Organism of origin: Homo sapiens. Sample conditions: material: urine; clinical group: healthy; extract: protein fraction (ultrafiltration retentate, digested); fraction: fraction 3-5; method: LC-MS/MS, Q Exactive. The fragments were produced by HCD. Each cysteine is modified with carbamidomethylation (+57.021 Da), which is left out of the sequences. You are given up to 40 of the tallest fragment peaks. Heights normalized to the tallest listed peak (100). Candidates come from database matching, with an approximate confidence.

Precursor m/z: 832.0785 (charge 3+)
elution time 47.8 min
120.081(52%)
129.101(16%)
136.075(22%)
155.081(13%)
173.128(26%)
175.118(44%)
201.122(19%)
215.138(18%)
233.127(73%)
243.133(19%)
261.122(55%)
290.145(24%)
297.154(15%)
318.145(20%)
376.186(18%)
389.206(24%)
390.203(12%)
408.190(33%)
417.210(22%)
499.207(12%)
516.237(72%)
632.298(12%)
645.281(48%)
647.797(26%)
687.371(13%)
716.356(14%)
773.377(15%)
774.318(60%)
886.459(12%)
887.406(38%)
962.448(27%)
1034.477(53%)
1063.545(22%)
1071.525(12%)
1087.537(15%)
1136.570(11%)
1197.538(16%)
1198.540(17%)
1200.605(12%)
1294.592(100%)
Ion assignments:
175.118 → y1
290.145 → y2
516.237 → y4
645.281 → y5
774.318 → y6
887.406 → y7
1034.477 → y8
1197.538 → y9
1294.592 → y10
647.797 → y10(2+)
632.298 → b6
1087.537 → b11
499.207 → y4-NH3
297.154 → b3-H2O
155.081 → int(PG)
215.138 → int(LE-CO)
233.127 → int(PY-CO)
243.133 → int(LE)
261.122 → int(PY)
318.145 → int(PGY)
390.203 → int(FLE)
408.190 → int(PYF)
417.210 → int(PGYV)
120.081 → immonium F
136.075 → immonium Y
1198.540 → y9 13C
Call: VSQPGYVGLEGLPYFLEEPEDR
Probability correct: 99%
Formula: C114H168N26O37; Mass error: +2.9 ppm; Matched intensity: 79%; Cleavages seen: 11 of 21; Protein match: Tyrosine-protein kinase receptor UFO (AXL, P30530); Position in protein: 127-148; Protein's organism: Homo sapiens